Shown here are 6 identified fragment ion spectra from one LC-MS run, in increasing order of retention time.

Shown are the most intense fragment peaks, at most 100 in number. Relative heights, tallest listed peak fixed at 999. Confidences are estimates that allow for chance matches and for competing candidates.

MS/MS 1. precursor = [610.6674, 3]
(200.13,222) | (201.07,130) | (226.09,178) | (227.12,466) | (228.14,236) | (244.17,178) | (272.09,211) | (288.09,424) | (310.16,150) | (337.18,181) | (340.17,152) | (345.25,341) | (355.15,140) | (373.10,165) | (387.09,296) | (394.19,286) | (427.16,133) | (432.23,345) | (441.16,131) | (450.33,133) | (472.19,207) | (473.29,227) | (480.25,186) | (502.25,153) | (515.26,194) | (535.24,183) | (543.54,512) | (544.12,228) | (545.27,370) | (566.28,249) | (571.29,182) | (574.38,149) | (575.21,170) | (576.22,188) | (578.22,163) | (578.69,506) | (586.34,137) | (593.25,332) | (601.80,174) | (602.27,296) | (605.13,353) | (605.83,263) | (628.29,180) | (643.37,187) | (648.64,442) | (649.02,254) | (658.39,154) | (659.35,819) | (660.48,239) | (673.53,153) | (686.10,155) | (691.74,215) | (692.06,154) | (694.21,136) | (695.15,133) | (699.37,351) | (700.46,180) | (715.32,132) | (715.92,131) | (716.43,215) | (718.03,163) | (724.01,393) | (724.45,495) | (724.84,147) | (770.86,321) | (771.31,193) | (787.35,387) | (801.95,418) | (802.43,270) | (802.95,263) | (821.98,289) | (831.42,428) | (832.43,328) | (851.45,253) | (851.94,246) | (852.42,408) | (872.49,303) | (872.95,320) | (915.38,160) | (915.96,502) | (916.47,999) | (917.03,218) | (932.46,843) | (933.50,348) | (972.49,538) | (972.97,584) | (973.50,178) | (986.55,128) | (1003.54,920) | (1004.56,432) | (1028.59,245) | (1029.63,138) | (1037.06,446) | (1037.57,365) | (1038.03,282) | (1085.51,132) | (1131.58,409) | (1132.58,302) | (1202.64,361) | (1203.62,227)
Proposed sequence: KVGDDIAKATGDWKGLR (very strong)
Calculated monoisotopic mass: 1828.9795 Da
Share of listed intensity explained: 32%
Bonds covered: 13 of 16
From protein: Large ribosomal subunit protein uL11 (RPL12, P30050)
Explained peaks:
y2	288.09
y3	345.25
y4	473.29
y5	659.35
y7	831.42
y8	932.46
y9	1003.54
y9 2+	502.25
y10	1131.58
y10 2+	566.28
y11	1202.64
y11 2+	602.27
y12 2+	658.39
y13 2+	715.92
y15 2+	801.95
y16 2+	851.45
b5	515.26
b6	628.29
b7	699.37
b12 2+	586.34
a2	200.13
y5 iso1	660.48
b7 iso1	700.46
y8 iso1	933.50
y9 iso1	1004.56
y10 iso1	1132.58
y11 iso1	1203.62

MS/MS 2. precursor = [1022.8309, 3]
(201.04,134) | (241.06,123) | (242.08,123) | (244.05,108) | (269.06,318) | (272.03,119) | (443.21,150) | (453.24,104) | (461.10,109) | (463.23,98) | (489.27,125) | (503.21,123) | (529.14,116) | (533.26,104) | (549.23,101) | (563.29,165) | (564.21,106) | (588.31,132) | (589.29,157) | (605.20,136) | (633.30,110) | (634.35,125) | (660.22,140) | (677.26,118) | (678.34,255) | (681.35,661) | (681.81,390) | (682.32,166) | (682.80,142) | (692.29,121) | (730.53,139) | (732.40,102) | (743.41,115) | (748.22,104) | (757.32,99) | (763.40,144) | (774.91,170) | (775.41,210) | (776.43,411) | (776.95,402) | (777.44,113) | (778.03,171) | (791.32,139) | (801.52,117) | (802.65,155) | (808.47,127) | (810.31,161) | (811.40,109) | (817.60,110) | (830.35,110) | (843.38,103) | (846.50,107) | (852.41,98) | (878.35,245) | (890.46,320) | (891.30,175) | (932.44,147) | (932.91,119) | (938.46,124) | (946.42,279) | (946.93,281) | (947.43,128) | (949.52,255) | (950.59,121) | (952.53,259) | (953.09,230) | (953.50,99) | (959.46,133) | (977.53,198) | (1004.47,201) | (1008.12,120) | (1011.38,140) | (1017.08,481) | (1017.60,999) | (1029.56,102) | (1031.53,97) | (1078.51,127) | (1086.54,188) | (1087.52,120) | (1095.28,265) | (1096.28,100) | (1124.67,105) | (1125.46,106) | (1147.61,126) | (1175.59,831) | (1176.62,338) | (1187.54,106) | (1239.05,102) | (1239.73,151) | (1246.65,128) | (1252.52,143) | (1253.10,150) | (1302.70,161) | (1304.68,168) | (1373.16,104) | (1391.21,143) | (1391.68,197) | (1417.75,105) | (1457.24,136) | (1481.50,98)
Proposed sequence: HMEMYADRESRGSVLEPEGTVEIKFR (very strong)
Calculated monoisotopic mass: 3065.4699 Da
Share of listed intensity explained: 28%
Bonds covered: 15 of 25
From protein: Acetyl-CoA carboxylase 1 (ACACA, Q13085)
Explained peaks:
y4	563.29
y6	791.32
y8	949.52
y9	1078.51
y10	1175.59
y11	1304.68
y12	1417.75
y14 2+	802.65
y17 2+	952.53
y19 2+	1095.28
y23 3+	890.46
b2	269.06
b4	529.14
b6	763.40
b7	878.35
b12 2+	732.40
b16 2+	946.42
b22 2+	1252.52
b24 2+	1373.16
a2	241.06
y5 or b5	692.29
y8 iso1	950.59
y10 iso1	1176.62

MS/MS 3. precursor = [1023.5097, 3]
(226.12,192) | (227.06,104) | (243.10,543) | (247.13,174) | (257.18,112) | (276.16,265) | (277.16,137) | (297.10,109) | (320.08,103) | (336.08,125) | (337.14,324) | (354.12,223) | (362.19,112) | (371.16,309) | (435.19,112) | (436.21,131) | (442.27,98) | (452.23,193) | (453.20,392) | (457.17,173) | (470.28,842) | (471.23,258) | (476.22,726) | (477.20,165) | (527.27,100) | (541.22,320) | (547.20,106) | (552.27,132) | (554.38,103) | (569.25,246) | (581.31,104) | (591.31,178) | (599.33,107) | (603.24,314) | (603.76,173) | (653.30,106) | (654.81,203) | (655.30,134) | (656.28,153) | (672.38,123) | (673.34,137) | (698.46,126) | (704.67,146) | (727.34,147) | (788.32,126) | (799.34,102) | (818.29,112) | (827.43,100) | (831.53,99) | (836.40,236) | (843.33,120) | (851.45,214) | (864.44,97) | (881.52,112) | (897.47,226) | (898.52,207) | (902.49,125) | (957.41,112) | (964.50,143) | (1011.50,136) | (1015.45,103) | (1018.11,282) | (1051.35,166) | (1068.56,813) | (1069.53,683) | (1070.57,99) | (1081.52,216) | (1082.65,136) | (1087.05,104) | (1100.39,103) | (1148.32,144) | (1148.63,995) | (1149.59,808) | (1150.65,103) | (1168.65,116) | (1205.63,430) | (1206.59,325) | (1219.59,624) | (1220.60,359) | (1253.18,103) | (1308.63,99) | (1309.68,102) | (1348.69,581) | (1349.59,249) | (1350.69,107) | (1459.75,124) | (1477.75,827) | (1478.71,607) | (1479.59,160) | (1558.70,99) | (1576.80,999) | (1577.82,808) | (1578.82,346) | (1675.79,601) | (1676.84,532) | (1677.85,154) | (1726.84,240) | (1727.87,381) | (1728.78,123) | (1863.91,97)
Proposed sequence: FVDTPRHVEVQVFGDHHGNAVYLFER (very strong)
Calculated monoisotopic mass: 3067.5053 Da
Share of listed intensity explained: 23%
Bonds covered: 13 of 25
From protein: Methylcrotonoyl-CoA carboxylase subunit alpha, mitochondrial (MCCC1, Q96RQ3)
Explained peaks:
y3 2+	226.12
y5	727.34
y7	897.47
y8	1011.50
y9	1068.56
y10	1205.63
y10 2+	603.24
y14 2+	831.53
b2	247.13
b3	362.19
b9	1081.52
b9 2+	541.22
b11	1308.63
b11 2+	654.81
b12 2+	704.67
b15	1726.84
b16	1863.91
b22 2+	1253.18
b23 2+	1309.68
y4-NH3	547.20
b6-H2O	698.46
b7-NH3	836.40
a4	435.19
y9 iso1	1069.53
b9 iso1	1082.65
y10 iso1	1206.59

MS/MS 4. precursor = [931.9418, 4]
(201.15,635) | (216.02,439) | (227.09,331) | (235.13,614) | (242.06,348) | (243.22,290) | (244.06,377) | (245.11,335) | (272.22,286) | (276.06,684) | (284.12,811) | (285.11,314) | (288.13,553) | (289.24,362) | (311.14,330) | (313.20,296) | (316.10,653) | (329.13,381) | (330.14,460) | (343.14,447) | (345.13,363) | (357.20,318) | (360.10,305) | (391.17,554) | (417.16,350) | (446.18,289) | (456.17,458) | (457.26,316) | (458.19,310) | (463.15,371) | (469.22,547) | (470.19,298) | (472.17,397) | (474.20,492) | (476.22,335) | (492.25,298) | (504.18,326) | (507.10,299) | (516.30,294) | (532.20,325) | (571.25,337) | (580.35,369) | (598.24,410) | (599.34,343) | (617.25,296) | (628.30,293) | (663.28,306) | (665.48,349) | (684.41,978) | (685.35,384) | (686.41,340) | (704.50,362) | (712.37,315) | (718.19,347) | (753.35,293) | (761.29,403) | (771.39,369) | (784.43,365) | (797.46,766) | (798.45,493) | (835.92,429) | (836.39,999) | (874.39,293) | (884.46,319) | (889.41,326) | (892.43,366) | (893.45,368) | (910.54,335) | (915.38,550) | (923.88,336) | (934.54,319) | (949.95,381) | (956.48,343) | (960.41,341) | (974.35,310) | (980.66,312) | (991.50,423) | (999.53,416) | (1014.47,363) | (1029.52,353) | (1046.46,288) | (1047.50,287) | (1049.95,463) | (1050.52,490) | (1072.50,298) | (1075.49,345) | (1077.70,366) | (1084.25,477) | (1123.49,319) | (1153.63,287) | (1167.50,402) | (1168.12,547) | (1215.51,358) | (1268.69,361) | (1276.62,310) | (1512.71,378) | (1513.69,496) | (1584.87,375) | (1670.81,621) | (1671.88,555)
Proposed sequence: FQDLSEGSSISQLSFAEDISADEDDQILSQGKHK (very strong)
Calculated monoisotopic mass: 3723.7388 Da
Share of listed intensity explained: 26%
Bonds covered: 17 of 33
From protein: Ribosomal RNA processing protein 1 homolog B (RRP1B, Q14684)
Explained peaks:
y2	284.12
y4	469.22
y6	684.41
y7	797.46
y8	910.54
y10	1153.63
y11	1268.69
y13	1512.71
y15	1670.81
y17 2+	949.95
y18 2+	1014.47
y19 2+	1049.95
y20 2+	1123.49
y21 2+	1167.50
b2	276.06
b3	391.17
b4	504.18
b10-H2O	1046.46
y6 iso1	685.35
y7 iso1	798.45
y15 iso1	1671.88

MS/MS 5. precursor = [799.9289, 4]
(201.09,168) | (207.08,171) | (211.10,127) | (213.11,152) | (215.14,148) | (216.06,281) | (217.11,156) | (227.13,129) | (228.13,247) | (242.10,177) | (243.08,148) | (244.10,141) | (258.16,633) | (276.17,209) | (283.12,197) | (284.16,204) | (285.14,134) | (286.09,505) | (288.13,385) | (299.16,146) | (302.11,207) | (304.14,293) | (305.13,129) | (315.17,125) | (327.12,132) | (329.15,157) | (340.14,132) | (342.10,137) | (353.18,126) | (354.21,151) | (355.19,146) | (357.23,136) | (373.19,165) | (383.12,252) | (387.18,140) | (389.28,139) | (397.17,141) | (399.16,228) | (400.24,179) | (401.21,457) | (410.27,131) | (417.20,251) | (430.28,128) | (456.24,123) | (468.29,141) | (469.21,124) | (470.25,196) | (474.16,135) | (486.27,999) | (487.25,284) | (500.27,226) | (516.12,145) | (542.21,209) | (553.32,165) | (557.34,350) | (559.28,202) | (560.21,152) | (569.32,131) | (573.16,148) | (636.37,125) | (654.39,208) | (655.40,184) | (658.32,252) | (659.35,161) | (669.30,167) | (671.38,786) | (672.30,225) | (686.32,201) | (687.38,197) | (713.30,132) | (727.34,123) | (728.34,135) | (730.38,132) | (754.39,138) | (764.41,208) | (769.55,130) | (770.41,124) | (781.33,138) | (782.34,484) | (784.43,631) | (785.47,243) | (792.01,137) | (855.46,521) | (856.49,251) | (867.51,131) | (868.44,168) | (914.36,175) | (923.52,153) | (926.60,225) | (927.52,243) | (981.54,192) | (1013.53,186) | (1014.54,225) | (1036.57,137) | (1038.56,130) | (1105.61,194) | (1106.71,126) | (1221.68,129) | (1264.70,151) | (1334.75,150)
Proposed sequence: VWDDGIIDPADTRLVLGLSFSAALNAPIEK (very strong)
Calculated monoisotopic mass: 3195.6816 Da
Share of listed intensity explained: 39%
Bonds covered: 15 of 29
From protein: Methylcrotonoyl-CoA carboxylase beta chain, mitochondrial (MCCC2, Q9HCC0)
Explained peaks:
y2	276.17
y3	389.28
y4	486.27
y5	557.34
y6	671.38
y7	784.43
y8	855.46
y9	926.60
y10	1013.53
b2	286.09
b3	401.21
b4	516.12
b5	573.16
b6	686.32
b8	914.36
y4-H2O	468.29
b3-H2O	383.12
b7-H2O	781.33
a2	258.16
a3	373.19
a6	658.32
y4 iso1	487.25
y6 iso1	672.30
y7 iso1	785.47
y8 iso1	856.49

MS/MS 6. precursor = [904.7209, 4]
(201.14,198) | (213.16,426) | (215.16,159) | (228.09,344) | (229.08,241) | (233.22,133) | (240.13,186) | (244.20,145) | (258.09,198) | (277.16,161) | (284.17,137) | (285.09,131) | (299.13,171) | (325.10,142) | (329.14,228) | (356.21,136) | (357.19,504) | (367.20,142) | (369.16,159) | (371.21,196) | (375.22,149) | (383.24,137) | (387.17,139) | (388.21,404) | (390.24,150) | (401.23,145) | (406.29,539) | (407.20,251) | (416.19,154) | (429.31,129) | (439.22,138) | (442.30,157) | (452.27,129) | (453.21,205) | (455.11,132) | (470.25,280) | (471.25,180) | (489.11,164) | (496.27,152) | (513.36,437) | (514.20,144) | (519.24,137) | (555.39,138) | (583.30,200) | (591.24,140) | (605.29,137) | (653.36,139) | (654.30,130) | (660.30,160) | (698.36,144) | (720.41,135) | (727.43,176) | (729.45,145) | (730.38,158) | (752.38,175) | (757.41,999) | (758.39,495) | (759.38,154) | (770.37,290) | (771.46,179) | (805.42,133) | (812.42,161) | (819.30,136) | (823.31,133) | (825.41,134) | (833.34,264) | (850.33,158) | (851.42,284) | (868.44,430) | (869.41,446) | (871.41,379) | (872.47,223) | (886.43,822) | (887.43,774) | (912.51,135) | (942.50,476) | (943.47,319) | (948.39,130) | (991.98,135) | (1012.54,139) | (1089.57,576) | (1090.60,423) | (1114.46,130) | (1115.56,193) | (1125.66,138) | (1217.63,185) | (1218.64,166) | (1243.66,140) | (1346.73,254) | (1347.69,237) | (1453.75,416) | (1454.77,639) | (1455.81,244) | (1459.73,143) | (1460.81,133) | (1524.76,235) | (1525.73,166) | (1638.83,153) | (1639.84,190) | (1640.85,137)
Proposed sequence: GAVEIIFKGHENVEAAQAEYIEKFANPFPAAVR (very strong)
Calculated monoisotopic mass: 3614.8522 Da
Share of listed intensity explained: 36%
Bonds covered: 16 of 32
From protein: Propionyl-CoA carboxylase beta chain, mitochondrial (PCCB, P05166)
Explained peaks:
y4	416.19
y5	513.36
y6	660.30
y7	757.41
y8	871.41
y9	942.50
y10	1089.57
y11	1217.63
y12	1346.73
y13	1459.73
b3	228.09
b4	357.19
b5	470.25
b6	583.30
b7	730.38
b16 2+	833.34
y5-NH3	496.27
b5-H2O	452.27
a4	329.14
a5	442.30
y19 3+ or b13 2+	698.36
y5 iso1	514.20
y7 iso1	758.39
y8 iso1	872.47
y9 iso1	943.47
y10 iso1	1090.60
y11 iso1	1218.64
y12 iso1	1347.69
y13 iso1	1460.81

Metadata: The material is from Homo sapiens. Streptavidin-agarose affinity purification of biotinylated proteins from one 15 cm dish; on-bead tryptic digestion; LC-MS/MS on LTQ Orbitrap with 45 or 60 min gradients; MaxQuant analysis. Sample conditions: strain: HEK293A; material: cells; genotype: co-transfected NTD-RRP1B and CTD-PP1g split TurboID; treatment: biotin labeling; time: 4 h biotin labeling; extract: streptavidin affinity purification, on-bead digestion. The digest was prepared with trypsin. The mass spectrometer used was LTQ Orbitrap, with HCD as the fragmentation method. Low-resolution MS/MS; allow 0.5 m/z on fragment masses.